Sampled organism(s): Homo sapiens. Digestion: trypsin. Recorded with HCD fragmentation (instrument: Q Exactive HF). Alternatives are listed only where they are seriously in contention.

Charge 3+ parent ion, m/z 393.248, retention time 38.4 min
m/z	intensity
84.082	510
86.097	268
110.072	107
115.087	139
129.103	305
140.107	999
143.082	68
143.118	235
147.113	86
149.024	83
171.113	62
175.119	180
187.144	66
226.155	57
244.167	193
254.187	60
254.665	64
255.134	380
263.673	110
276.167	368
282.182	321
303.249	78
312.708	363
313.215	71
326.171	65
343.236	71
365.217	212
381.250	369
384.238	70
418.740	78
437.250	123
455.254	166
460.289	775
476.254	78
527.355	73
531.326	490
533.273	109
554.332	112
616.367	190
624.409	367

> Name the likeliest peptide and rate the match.
AAKPSVPK(+56.03)VPK, 0.90

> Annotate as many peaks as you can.
84.082 -> immonium K-NH3; 115.087 -> a2; 129.103 -> y1-H2O; 143.082 -> b2; 147.113 -> y1; 226.155 -> y2-H2O; 244.167 -> y2; 312.708 -> y5^2; 343.236 -> y3; 381.250 -> internal VPK(+56.03); 437.250 -> b5-H2O; 527.355 -> y4; 554.332 -> b6; 624.409 -> y5